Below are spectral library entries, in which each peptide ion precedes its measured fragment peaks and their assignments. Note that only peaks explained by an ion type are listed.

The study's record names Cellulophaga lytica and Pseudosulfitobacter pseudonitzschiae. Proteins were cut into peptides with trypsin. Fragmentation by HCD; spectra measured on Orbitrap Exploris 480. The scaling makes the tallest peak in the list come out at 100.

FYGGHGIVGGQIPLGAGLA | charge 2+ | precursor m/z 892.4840
110.071	4	Imm-H
120.080	6	Imm-F
136.076	4	Imm-Y
143.118	4	int GI-CO
171.113	5	int GI
183.149	9	int IP-CO
186.088	4	int GQ
211.145	8	int IP
243.110	4	int GGQ
268.166	19	int PLG
299.171	13	int GQI
339.203	15	int QIP
388.220	7	y5
396.224	18	int GQIP
509.309	17	int PLGAGL
537.260	7	b11 2+
562.239	4	b5
593.806	6	b12 2+
598.356	64	y7
619.263	7	b6
642.336	7	b13 2+
704.354	7	a7
727.382	5	b15 2+
732.347	17	b7
791.419	6	b17 2+
803.416	4	a8
831.417	24	b8
883.461	4	p-H2O 2+
888.441	5	b9
945.457	6	b10
1073.517	49	b11
1158.610	17	a12
1168.602	5	b12-H2O
1186.602	100	b12
1396.738	8	b14
1581.823	4	b17
Conf.: 0.99

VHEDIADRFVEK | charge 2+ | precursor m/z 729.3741
110.071	11	Imm-H
129.102	22	y1-H2O
130.086	3	y1-NH3
147.113	12	y1
209.140	15	a2
237.135	71	b2
258.145	9	y2-H2O
267.109	6	int HE
276.155	10	y2
366.177	24	b3
481.205	17	b4
542.266	9	b9 2+
566.294	5	a5
591.800	10	b10 2+
594.291	9	b5
611.308	6	y10 2+
656.320	19	b11 2+
665.325	11	b6
670.834	10	y11-H2O 2+
678.394	17	y5
679.839	97	y11 2+
720.367	17	p-H2O 2+
780.350	8	b7
793.419	7	y6
864.459	26	y7
936.457	4	b8
977.542	23	y8
1083.516	6	b9
1092.568	39	y9
1154.592	4	a10
1182.589	13	b10
1203.602	14	y10-H2O
1204.591	8	y10-NH3
1221.611	100	y10
1311.628	10	b11
Conf.: 0.99

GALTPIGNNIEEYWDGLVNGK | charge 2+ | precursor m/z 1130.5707
136.076	21	Imm-Y
242.151	49	b3
318.176	34	y3
343.198	39	b4
417.244	19	y4
587.349	39	y6
702.372	25	y7
888.451	37	y8
959.470	100	y17 2+
1010.001	26	y18 2+
1051.523	32	y9
1180.570	33	y10
1309.611	51	y11
Conf.: 0.99

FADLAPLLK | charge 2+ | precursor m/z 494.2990
120.081	100	Imm-F
129.102	3	y1-H2O
130.086	3	y1-NH3
147.113	5	y1
169.098	1	int AP
183.149	2	int PL-CO
191.118	44	a2
201.123	2	int DL-CO
211.144	6	int PL
219.113	18	b2
229.119	2	int DL
242.187	1	y2-H2O
260.197	8	y2
282.180	3	int LAP
300.156	4	int ADL
324.228	6	int PLL
334.140	13	b3
371.194	1	int ADLA
373.282	1	y3
395.267	2	int LAPL
452.323	1	y4-H2O
470.334	41	y4
541.371	17	y5
654.455	13	y6
769.483	48	y7
840.521	23	y8
Conf.: 0.99

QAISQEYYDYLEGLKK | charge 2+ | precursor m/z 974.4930
129.102	45	y1-H2O
147.113	14	y1
172.108	22	a2
182.092	14	b2-H2O
200.103	57	b2
216.098	12	int SQ
243.134	11	int LE
275.208	12	y2
296.160	19	b3-NH3
300.155	17	int LEG
313.187	49	b3
345.141	11	int SQE
383.192	10	b4-NH3
400.220	10	b4
445.314	31	y4
574.357	19	y5
640.295	23	b6-NH3
687.444	11	y6
818.403	21	y13 2+
850.505	32	y7
874.944	14	y14 2+
965.492	100	p-H2O 2+
965.980	89	p-NH3 2+
1128.595	48	y9
1291.667	57	y10
1420.703	48	y11
1548.765	17	y12
1635.793	50	y13
1748.889	13	y14
Conf.: 0.99